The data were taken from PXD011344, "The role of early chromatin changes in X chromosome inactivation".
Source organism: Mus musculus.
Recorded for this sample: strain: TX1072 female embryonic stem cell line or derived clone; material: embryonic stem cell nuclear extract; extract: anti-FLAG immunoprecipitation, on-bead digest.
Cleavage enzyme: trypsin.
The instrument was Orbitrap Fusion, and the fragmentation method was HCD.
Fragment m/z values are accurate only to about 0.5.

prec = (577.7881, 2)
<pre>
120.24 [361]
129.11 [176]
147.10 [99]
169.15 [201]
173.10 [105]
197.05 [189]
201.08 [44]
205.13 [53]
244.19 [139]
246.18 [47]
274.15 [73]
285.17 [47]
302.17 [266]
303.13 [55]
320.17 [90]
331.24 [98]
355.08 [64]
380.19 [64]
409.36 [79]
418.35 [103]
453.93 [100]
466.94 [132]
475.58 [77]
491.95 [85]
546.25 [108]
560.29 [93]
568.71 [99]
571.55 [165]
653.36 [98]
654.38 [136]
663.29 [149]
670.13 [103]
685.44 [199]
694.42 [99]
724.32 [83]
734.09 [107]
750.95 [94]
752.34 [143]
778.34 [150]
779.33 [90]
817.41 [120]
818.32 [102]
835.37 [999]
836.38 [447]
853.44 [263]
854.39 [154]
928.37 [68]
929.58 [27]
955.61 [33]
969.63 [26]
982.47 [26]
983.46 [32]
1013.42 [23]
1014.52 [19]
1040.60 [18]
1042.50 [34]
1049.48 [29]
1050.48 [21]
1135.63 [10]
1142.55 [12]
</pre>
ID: ELHSGEVTPVS
Estimated confidence: 0.99
Chemical formula: C49H79N13O19
Cleavages seen: 6 of 10
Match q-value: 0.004
Observed mass: 1153.562 Da
Order not fixed by the main ion series: E1-H3, S4-E6
Assignments: 205.13 [y2]; 285.17 [y3-17]; 302.17 [y3]; 380.19 [b3]; 568.71 [precursor-18^2]; 653.36 [b6]; 724.32 [a7]; 752.34 [b7]; 835.37 [b8-18]; 836.38 [b8-18 iso1]; 853.44 [b8]; 854.39 [b8 iso1]; 1049.48 [b10]; 1050.48 [b10 iso1]